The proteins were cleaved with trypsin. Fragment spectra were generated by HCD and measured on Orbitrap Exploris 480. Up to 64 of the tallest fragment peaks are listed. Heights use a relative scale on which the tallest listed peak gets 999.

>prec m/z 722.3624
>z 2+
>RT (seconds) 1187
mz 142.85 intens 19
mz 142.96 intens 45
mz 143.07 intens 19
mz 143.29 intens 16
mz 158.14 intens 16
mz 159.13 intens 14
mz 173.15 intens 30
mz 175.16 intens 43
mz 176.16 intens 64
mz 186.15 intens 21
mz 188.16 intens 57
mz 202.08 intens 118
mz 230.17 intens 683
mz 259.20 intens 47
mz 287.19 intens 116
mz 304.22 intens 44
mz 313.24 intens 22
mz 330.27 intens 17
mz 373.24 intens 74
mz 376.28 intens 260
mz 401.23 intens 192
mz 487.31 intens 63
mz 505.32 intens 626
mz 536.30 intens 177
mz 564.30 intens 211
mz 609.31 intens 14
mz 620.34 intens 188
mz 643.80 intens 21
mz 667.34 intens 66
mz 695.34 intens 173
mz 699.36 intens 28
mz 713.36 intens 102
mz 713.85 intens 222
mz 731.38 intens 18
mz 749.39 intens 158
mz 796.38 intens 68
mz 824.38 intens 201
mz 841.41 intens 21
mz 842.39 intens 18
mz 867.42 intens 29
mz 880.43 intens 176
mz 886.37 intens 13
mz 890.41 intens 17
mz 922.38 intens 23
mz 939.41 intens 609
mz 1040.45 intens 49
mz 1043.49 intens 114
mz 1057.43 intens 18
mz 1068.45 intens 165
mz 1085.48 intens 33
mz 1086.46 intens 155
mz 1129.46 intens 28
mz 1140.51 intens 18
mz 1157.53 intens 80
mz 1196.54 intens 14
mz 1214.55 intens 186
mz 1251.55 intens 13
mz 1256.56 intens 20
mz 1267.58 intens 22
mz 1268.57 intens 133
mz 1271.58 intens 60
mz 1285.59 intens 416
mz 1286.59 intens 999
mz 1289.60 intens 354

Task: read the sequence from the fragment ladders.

The uncharged mass of the precursor at m/z 722.3624 (2+) is 1442.710 Da.

y series | from C-terminus | start H2O + H+ (19.018):
y1 376.28: +357.26 = K(+229.16)
y2 505.32: +129.04 = E
y3 620.34: +115.02 = D
y4 749.39: +129.05 = E
y5 880.43: +131.04 = M
y6 1043.49: +163.06 = Y
y7 1157.53: +114.04 = N
From the final y ion to the whole peptide (MH+): 286.19 = G with the terminal +229.16

From a start of one proton (1.007), the b ions read from the N-terminal end:
b1 287.19: +286.18 = G with the terminal +229.16
b2 401.23: +114.04 = N
b3 564.30: +163.07 = Y
b4 695.34: +131.04 = M
b5 824.38: +129.04 = E
b6 939.41: +115.03 = D
b7 1068.45: +129.04 = E
Going from the last b ion to the whole peptide (MH+ minus water): 357.26 = K(+229.16)

Match: (tmt)-GNYMEDEK(tmt), calculated mass 1442.712 Da.

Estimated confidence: high, 99%
Marked peaks: 230.17 = whole tag, 259.20 = a1, 287.19 = b1, 373.24 = a2, 376.28 = y1, 401.23 = b2, 487.31 = y2-H2O, 505.32 = y2, 536.30 = a3, 564.30 = b3, 620.34 = y3, 667.34 = a4, 695.34 = b4, 713.36 = precursor-H2O^2, 713.85 = precursor-NH3^2, 731.38 = y4-H2O, 749.39 = y4, 796.38 = a5, 824.38 = b5, 880.43 = y5, 922.38 = b6-NH3, 939.41 = b6, 1040.45 = a7, 1043.49 = y6, 1068.45 = b7, 1140.51 = y7-NH3, 1157.53 = y7